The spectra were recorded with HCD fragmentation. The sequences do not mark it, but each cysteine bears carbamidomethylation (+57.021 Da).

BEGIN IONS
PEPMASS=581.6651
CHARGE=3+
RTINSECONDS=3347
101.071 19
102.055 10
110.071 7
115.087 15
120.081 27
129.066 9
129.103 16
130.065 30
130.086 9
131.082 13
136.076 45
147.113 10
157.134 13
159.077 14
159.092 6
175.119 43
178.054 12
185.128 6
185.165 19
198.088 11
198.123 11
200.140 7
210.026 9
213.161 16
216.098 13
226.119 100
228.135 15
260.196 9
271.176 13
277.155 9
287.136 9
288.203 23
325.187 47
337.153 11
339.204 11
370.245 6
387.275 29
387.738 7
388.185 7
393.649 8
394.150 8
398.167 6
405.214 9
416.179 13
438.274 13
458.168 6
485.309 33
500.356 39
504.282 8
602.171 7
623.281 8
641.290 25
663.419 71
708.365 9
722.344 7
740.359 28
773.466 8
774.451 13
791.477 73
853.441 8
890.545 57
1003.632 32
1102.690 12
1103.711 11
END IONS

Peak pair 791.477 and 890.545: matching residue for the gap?
The gap equals 99.068 and corresponds to valine (V), which has a residue mass of 99.068.

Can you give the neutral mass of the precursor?
Using (m/z − 1.00728) × 3, the mass is 1741.973 Da.

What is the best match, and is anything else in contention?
{"ASGAEPQVLVQYLVLR": "almost certain, 99%"}

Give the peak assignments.
175.119: y_1; 288.203: y_2; 387.275: y_3; 500.356: y_4; 663.419: y_5; 791.477: y_6; 890.545: y_7; 1003.632: y_8; 1102.690: y_9; 159.077: b_2; 216.098: b_3; 287.136: b_4; 416.179: b_5; 641.290: b_7; 740.359: b_8; 853.441: b_9; 271.176: y_2-NH3; 370.245: y_3-NH3; 774.451: y_6-NH3; 198.088: b_3-H2O; 398.167: b_5-H2O; 623.281: b_7-H2O; 722.344: b_8-H2O; 131.082: a_2; 388.185: a_5; 129.066: int GA; 185.165: int VL-CO; 198.123: int PQ-CO; 200.140: int QV-CO; 213.161: int VL; 226.119: int PQ; 228.135: int QV; 277.155: int YL; 325.187: int PQV; 405.214: int QYL; 438.274: int PQVL; 504.282: int LVQY; 101.071: imm Q; 102.055: imm E; 136.076: imm Y